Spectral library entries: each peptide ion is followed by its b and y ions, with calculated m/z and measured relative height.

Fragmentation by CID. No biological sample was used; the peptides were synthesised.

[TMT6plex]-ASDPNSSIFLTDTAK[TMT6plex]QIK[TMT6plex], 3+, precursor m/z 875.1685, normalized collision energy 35
	1622.988,3 y10
	1477.737,8 b12
	1475.920,2 y9
	1362.710,7 b11
	1261.663,7 b10
	1162.149,4 y17^2
	1148.578,4 b9
	1146.761,6 y6
	1124.615,12 b17^2
	1118.633,2 y16^2
	1068.073,10 b16^2
	1061.120,100 y15^2
	1045.713,4 y5
	1004.044,7 b15^2
	1001.510,5 b8
	974.676,6 y4
	955.572,4 y13^2
	912.056,2 y12^2
	888.426,2 b7
	811.998,7 y10^2
	801.394,1 b6
	738.464,4 y9^2
	714.362,2 b5
	681.922,4 y8^2
	617.418,5 y3
	600.319,2 b4
	573.884,20 y6^2
	523.360,2 y5^2
	503.266,47 b3
	489.360,4 y2
	487.842,2 y4^2
	388.239,3 b2
	376.276,8 y1
	301.207,2 b1

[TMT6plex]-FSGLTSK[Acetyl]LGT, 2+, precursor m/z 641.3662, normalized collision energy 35
	1105.646,6 b8
	992.561,29 b7
	822.456,5 b6
	735.424,7 b5
	634.376,6 b4
	581.837,56 b9^2
	553.326,100 b8^2
	547.309,3 y5
	496.784,13 b7^2
	460.277,3 y4
	377.239,1 b1
	290.171,4 y3

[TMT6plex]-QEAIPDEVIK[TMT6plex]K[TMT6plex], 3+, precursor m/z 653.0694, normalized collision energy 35
	1286.808,11 y7
	1224.667,2 b9
	1111.583,3 b8
	1074.729,2 y5
	1012.515,8 b7
	945.686,1 y4
	883.472,47 b6
	846.618,9 y3
	800.490,14 y10^2
	791.466,21 b10^2
	768.445,1 b5
	735.968,27 y9^2
	733.534,12 y2
	700.450,11 y8^2
	671.393,47 b4
	595.381,2 y6^2
	558.308,31 b3
	537.868,100 y5^2
	487.271,22 b2
	473.347,27 y4^2
	423.812,10 y3^2
	376.276,12 y1
	367.270,5 y2^2
	358.229,10 b1

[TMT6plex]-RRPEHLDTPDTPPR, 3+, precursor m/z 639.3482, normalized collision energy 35
	1148.569,1 y10
	871.463,2 b13^2
	783.400,17 y7
	774.410,2 b11^2
	768.468,1 b4
	765.887,5 y13^2
	723.886,100 b10^2
	687.836,3 y12^2
	682.352,2 y6
	666.373,1 b9^2
	617.846,51 b8^2
	585.299,14 y5
	574.788,2 y10^2
	567.323,69 b7^2
	542.372,2 b2
	509.809,2 b6^2
	506.259,4 y9^2
	470.272,54 y4
	453.267,1 b5^2
	386.271,1 b1
	384.738,5 b4^2
	369.224,2 y3

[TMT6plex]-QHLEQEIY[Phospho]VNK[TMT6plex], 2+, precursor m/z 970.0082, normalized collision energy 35
	1581.788,9 y10
	1563.741,5 b10
	1449.698,10 b9
	1444.729,14 y9
	1350.629,12 b8
	1331.645,8 y8
	1202.602,3 y7
	1107.600,38 b7
	994.516,54 b6
	945.501,43 y5
	865.473,57 b5
	832.417,67 y4
	791.397,40 y10^2
	782.374,6 b10^2
	737.414,100 b4
	722.868,8 y9^2
	675.818,7 b8^2
	666.326,3 y8^2
	608.372,64 b3
	589.387,22 y3
	554.303,3 b7^2
	497.761,9 b6^2
	495.288,50 b2
	490.319,55 y2
	473.254,13 y5^2
	433.240,3 b5^2
	376.276,54 y1
	358.229,53 b1

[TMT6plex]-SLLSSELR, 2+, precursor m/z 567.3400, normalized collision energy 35
	959.561,15 b7
	846.477,100 b6
	817.478,8 y7
	717.434,10 b5
	704.394,8 y6
	630.402,10 b4
	591.310,7 y5
	543.370,17 b3
	504.278,2 y4
	430.286,11 b2
	417.246,1 y3
	317.202,8 b1
	288.203,90 y2
	175.119,9 y1

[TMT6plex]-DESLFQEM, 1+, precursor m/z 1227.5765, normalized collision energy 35
	1078.525,100 b7
	949.483,98 b6
	821.424,92 b5
	674.356,81 b4
	561.272,48 b3
	474.240,25 b2
	345.197,6 b1

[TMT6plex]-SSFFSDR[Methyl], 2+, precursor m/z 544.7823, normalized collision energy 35
	900.430,100 b6
	785.403,11 b5
	772.362,11 y6
	698.371,16 b4
	685.330,5 y5
	551.303,11 b3
	538.262,3 y4
	404.234,6 b2
	391.194,2 y3
	386.685,2 y6^2
	317.202,7 b1
	304.162,1 y2
	269.635,1 y4^2
	189.135,43 y1

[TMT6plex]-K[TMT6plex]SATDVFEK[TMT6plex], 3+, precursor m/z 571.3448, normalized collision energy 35
	1125.599,2 y8
	1060.640,1 b6
	967.530,5 y6
	961.572,4 b5
	866.482,4 y5
	751.455,34 y4
	668.879,13 b8^2
	652.387,21 y3
	604.358,13 b7^2
	587.428,1 b1
	530.824,25 b6^2
	519.787,1 y7^2
	505.318,14 y2
	481.290,100 b5^2
	433.745,2 y5^2
	423.776,7 b4^2
	376.276,14 y1
	373.252,7 b3^2
	337.734,4 b2^2
	326.697,1 y3^2
	294.218,2 b1^2

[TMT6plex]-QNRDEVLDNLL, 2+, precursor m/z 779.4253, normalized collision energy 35
	1313.665,2 b9
	1200.622,5 y10
	1199.622,5 b8
	1086.579,1 y9
	1084.595,6 b7
	971.511,6 b6
	872.442,4 b5
	815.451,2 y7
	743.400,21 b4
	713.878,79 b10^2
	686.408,5 y6
	657.336,100 b9^2
	628.373,3 b3
	600.815,85 y10^2
	600.315,86 b8^2
	587.340,3 y5
	542.801,9 b7^2
	486.259,6 b6^2
	472.272,3 b2
	436.725,9 b5^2
	359.229,1 y3
	358.229,2 b1

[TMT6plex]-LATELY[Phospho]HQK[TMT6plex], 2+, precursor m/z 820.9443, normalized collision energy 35
	1298.634,40 y8
	1265.613,37 b8
	1227.597,42 y7
	1137.554,33 b7
	1126.550,3 y6
	1000.495,32 b6
	997.507,52 y5
	884.423,36 y4
	757.466,100 b5
	649.821,15 y8^2
	644.382,55 b4
	641.393,47 y3
	633.310,5 b8^2
	614.302,5 y7^2
	515.339,22 b3
	504.334,43 y2
	499.257,1 y5^2
	414.291,40 b2
	376.276,38 y1
	343.254,38 b1

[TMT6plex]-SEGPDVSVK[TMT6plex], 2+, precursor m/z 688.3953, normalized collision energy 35
	1059.588,7 y8
	1000.515,11 b8
	930.546,45 y7
	901.446,12 b7
	873.524,19 y6
	814.414,17 b6
	776.472,4 y5
	715.346,95 b5
	661.445,100 y4
	600.319,2 b4
	562.376,29 y3
	503.266,13 b3
	475.344,12 y2
	446.245,34 b2
	376.276,24 y1
	317.202,9 b1

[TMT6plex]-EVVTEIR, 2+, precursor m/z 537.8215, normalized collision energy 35
	900.524,11 b6
	787.440,100 b5
	716.430,9 y6
	658.397,13 b4
	617.362,4 y5
	557.350,13 b3
	518.293,2 y4
	458.281,9 b2
	417.246,2 y3
	359.213,9 b1
	288.203,95 y2
	175.119,10 y1

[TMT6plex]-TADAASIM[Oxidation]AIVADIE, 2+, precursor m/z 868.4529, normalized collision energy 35
	1475.761,24 b13
	1360.734,14 b12
	1289.697,57 b11
	1190.629,100 b10
	1148.587,10 y11
	1077.550,48 y10
	1006.508,29 b8
	990.518,14 y9
	877.434,10 y8
	746.388,29 b6
	730.398,19 y7
	659.356,67 b5
	588.319,14 b4
	546.277,43 y5
	517.282,10 b3
	447.209,19 y4
	402.255,5 b2
	376.171,5 y3
	261.145,5 y2